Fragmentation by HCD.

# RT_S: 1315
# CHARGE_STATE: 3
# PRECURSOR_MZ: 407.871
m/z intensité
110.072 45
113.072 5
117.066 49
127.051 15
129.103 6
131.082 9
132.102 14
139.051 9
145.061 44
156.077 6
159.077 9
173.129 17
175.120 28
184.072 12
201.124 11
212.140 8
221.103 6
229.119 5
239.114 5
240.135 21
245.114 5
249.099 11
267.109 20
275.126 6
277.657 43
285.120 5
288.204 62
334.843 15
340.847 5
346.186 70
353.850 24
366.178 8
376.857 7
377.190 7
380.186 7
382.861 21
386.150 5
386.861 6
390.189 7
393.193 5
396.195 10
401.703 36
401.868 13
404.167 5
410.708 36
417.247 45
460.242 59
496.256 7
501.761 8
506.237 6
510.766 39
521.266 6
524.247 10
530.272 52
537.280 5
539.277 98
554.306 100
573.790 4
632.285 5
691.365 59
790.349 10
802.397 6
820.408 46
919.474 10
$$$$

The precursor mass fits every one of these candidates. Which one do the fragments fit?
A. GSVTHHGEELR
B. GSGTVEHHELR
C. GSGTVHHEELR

B, which is GSGTVEHHELR. Matched b and y fragment ions: 6 for A, 15 for B and 11 for C.

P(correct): 99%
Ions assigned: 175.120 (y1), 288.204 (y2), 417.247 (y3), 554.306 (y4), 277.657 (y4^2), 691.365 (y5), 346.186 (y5^2), 820.408 (y6), 410.708 (y6^2), 919.474 (y7), 460.242 (y7^2), 510.766 (y8^2), 340.847 (y8^3), 539.277 (y9^2), 145.061 (b2), 524.247 (b10^2), 537.280 (y4-NH3), 802.397 (y6-H2O), 401.703 (y6-H2O^2), 501.761 (y8-H2O^2), 530.272 (y9-H2O^2), 573.790 (y10-H2O^2), 127.051 (b2-H2O), 184.072 (b3-H2O), 285.120 (b4-H2O), 117.066 (a2), 401.868 (precursor-H2O^3), 131.082 (internal-GT-CO), 159.077 (internal-GT), 173.129 (internal-TV-CO), 201.124 (internal-TV), 229.119 (internal-VE), 239.114 (internal-EH-CO), 249.099 (internal-EH-H2O), 267.109 (internal-EH), 275.126 (internal-HH), 366.178 (internal-VEH), 404.167 (internal-EHH), 110.072 (imm H)